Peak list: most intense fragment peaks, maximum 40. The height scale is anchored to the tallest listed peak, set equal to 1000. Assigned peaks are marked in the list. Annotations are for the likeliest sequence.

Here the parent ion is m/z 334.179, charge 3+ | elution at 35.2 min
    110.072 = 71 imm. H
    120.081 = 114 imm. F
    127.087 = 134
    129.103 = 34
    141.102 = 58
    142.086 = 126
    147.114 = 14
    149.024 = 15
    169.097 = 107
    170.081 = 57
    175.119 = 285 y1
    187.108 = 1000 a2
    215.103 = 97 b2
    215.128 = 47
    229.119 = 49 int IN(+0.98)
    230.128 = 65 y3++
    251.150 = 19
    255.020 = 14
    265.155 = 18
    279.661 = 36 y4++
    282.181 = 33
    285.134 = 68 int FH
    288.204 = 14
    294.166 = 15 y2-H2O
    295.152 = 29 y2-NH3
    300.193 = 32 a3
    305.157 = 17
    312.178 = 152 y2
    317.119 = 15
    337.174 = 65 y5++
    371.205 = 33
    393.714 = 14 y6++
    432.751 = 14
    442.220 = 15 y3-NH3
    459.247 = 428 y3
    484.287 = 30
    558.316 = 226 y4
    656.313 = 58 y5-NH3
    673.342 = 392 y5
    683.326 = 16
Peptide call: DVIN(+0.98)VFHR
Probability correct: 0.99
PTMs: deamidation on N4; Chemical formula: C45H69N13O13; Protein: Cyclin-L2 (CCNL2, Q96S94); Organism: Homo sapiens; Neutral mass: 999.515 Da; Residues the ladder does not order: D1-V2

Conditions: Sample species: Homo sapiens. The peptides come from proteins digested with trypsin. Ion dissociation was performed by HCD.